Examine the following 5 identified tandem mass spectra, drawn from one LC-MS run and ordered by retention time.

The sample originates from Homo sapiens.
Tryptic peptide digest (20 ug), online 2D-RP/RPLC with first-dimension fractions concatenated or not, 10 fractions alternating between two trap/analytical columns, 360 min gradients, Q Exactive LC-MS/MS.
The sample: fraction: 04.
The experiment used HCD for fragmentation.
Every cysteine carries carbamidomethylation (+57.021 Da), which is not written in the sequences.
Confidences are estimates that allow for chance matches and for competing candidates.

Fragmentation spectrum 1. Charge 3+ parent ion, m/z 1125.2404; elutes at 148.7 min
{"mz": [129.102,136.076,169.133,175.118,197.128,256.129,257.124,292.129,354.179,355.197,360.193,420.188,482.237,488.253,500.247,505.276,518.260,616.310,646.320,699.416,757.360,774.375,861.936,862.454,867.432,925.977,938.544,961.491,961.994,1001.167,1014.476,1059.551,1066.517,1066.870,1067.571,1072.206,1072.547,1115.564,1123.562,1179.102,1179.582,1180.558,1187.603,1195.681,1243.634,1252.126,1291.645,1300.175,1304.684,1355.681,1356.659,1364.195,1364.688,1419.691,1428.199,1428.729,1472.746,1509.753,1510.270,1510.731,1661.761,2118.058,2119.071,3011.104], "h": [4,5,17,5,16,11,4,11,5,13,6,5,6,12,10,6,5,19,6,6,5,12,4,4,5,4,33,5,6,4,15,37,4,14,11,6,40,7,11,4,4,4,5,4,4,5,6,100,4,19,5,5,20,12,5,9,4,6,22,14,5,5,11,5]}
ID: SAPVYQQPQQQPVAQSYGGYKEPAAPVSIQR as its M+1 isotope, 90%
Modifications: none
Calculated monoisotopic mass: 3371.6899 Da
Share of listed intensity explained: 79%
Backbone bonds with an ion: 17 of 30
Taxon: Homo sapiens
Residues the ladder does not order: S1-A2, P8-Q9, P12-V13, S16-Y20, P23-A25, P26-Q30
Fragment annotation: 175.118 is y1, 699.416 is y6, 938.544 is y9, 1067.571 is y10, 1195.681 is y11, 861.936 is y16++, 925.977 is y17++, 961.491 is y18++, 2118.058 is y20, 1059.551 is y20++, 1123.562 is y21++, 1187.603 is y22++, 1300.175 is y24++, 1364.195 is y25++, 1428.199 is y26++, 1509.753 is y27++, 1072.206 is y29+++, 256.129 is b3, 355.197 is b4, 518.260 is b5, 646.320 is b6, 774.375 is b7, 1179.102 is y22-NH3++, 1291.645 is y24-NH3++, 1355.681 is y25-NH3++, 1419.691 is y26-NH3++, 500.247 is b5-H2O, 757.360 is b7-NH3, 169.133 is internal-PV-CO, 197.128 is internal-PV, 257.124 is internal-QQ, 292.129 is internal-YQ, 354.179 is internal-QQP, 360.193 is internal-PVY, 420.188 is internal-YQQ, 482.237 is internal-QQPQ, 488.253 is internal-PVYQ, 616.310 is internal-PVYQQ, 136.076 is imm. Y, 961.994 is y18++ iso1, 1072.547 is y29+++ iso1, 1364.688 is y25++ iso1, 2119.071 is y20 iso1

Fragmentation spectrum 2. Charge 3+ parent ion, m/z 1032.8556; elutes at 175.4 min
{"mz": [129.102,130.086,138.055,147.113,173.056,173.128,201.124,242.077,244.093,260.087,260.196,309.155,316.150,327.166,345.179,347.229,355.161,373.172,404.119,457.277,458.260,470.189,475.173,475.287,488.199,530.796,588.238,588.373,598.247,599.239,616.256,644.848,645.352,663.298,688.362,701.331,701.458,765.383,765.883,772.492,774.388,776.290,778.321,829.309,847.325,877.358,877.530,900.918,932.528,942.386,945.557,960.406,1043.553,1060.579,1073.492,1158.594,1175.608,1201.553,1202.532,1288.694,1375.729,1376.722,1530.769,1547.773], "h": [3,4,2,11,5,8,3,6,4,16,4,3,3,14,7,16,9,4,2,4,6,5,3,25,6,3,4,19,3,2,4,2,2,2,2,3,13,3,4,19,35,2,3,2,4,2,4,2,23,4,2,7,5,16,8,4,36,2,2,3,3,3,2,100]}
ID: KGDPGYPGPAGPKGNRGDSIDQCALIQSIK, 90%
Modifications: only the fixed ones
Calculated monoisotopic mass: 3095.5458 Da
Share of listed intensity explained: 78%
Backbone bonds with an ion: 13 of 29
Taxon: Homo sapiens
Residues the ladder does not order: K1-R16, G17-D18
Fragment annotation: 147.113 is y1, 260.196 is y2, 347.229 is y3, 475.287 is y4, 588.373 is y5, 701.458 is y6, 772.492 is y7, 932.528 is y8, 1060.579 is y9, 530.796 is y9++, 1175.608 is y10, 1288.694 is y11, 644.848 is y11++, 1375.729 is y12, 688.362 is y12++, 1547.773 is y14, 774.388 is y14++, 129.102 is y1-H2O, 130.086 is y1-NH3, 457.277 is y4-H2O, 458.260 is y4-NH3, 1043.553 is y9-NH3, 1158.594 is y10-NH3, 765.383 is y14-H2O++, 765.883 is y14-NH3++, 173.056 is internal-GD, 173.128 is internal-SI-CO, 201.124 is internal-SI, 242.077 is internal-GDS-H2O, 244.093 is internal-DQ, 260.087 is internal-GDS, 316.150 is internal-DSI, 373.172 is internal-GDSI, 645.352 is y11++ iso1, 1376.722 is y12 iso1

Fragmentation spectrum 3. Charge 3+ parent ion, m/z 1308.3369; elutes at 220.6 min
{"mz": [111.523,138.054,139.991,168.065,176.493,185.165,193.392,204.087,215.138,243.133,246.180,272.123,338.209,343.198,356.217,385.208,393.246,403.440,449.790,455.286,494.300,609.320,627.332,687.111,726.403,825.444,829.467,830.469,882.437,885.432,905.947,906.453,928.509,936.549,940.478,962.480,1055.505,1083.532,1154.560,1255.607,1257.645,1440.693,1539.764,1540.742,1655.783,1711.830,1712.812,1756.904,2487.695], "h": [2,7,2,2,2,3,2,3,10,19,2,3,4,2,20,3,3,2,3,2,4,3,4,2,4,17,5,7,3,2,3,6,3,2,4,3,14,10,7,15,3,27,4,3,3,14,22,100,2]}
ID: CLSEDKKNIILEEGKEILVGDVGQTVDDPYATFVK, 90%
Modifications: only the fixed ones
Calculated monoisotopic mass: 3921.9922 Da
Share of listed intensity explained: 74%
Backbone bonds with an ion: 14 of 34
Taxon: Homo sapiens
Residues the ladder does not order: C1-K15, E16-I17, G20-D21, G23-Q24, P29-A31, V34-K35
Fragment annotation: 246.180 is y2, 393.246 is y3, 494.300 is y4, 825.444 is y7, 940.478 is y8, 1055.505 is y9, 1154.560 is y10, 1255.607 is y11, 1440.693 is y13, 1539.764 is y14, 1711.830 is y16, 905.947 is y17++, 962.480 is y18++, 1083.532 is y20++, 1540.742 is b28-H2O++, 1756.904 is b32-H2O++, 215.138 is internal-LE-CO, 243.133 is internal-LE, 272.123 is internal-VGD, 356.217 is internal-ILE, 385.208 is internal-LVGD, 455.286 is internal-EILV

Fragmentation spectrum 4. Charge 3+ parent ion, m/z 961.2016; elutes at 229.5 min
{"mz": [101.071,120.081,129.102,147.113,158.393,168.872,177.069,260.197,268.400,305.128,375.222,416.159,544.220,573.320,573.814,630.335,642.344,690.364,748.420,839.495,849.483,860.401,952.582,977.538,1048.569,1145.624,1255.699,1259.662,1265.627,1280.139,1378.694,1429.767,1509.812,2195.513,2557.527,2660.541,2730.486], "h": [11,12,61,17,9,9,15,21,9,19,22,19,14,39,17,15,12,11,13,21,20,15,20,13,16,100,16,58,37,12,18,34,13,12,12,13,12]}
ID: KVPAATSAIITNDGIGINPAQTAGNVFLK, 90%
Modifications: none
Calculated monoisotopic mass: 2880.5709 Da
Share of listed intensity explained: 60%
Backbone bonds with an ion: 11 of 28
Taxon: Homo sapiens
Residues the ladder does not order: K1-I9, T11-I15, T22-F27
Fragment annotation: 147.113 is y1, 260.197 is y2, 849.483 is y8, 977.538 is y9, 1048.569 is y10, 1145.624 is y11, 573.320 is y11++, 1259.662 is y12, 630.335 is y12++, 1429.767 is y14, 839.495 is b9, 952.582 is b10, 1509.812 is b16, 129.102 is y1-H2O, 101.071 is imm. Q, 120.081 is imm. F

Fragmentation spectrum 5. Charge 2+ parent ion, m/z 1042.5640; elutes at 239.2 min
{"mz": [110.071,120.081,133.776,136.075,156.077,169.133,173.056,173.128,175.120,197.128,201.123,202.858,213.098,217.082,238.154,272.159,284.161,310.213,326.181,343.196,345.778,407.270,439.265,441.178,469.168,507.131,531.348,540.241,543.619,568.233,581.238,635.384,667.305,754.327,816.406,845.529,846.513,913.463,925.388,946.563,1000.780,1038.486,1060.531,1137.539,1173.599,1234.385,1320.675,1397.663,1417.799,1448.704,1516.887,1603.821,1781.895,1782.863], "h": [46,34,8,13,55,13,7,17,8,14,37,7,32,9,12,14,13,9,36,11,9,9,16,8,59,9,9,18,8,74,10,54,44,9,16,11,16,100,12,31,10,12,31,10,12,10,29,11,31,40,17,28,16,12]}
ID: SDEHVVSGNLVTPLPVILGH as its M+1 isotope, 90%
Modifications: none
Calculated monoisotopic mass: 2082.1110 Da
Share of listed intensity explained: 52%
Backbone bonds with an ion: 13 of 19
Taxon: Homo sapiens
Residues the ladder does not order: S1-H4, G8-N9, P13-L14, P15-V16
Fragment annotation: 156.077 is y1, 213.098 is y2, 326.181 is y3, 439.265 is y4, 635.384 is y6, 845.529 is y8, 946.563 is y9, 469.168 is b4, 568.233 is b5, 667.305 is b6, 754.327 is b7, 925.388 is b9, 1038.486 is b10, 1137.539 is b11, 540.241 is a5, 169.133 is internal-PV-CO, 173.128 is internal-VT-CO, 197.128 is internal-PV, 201.123 is internal-VT, 310.213 is internal-LPV, 343.196 is internal-VVSG, 110.071 is imm. H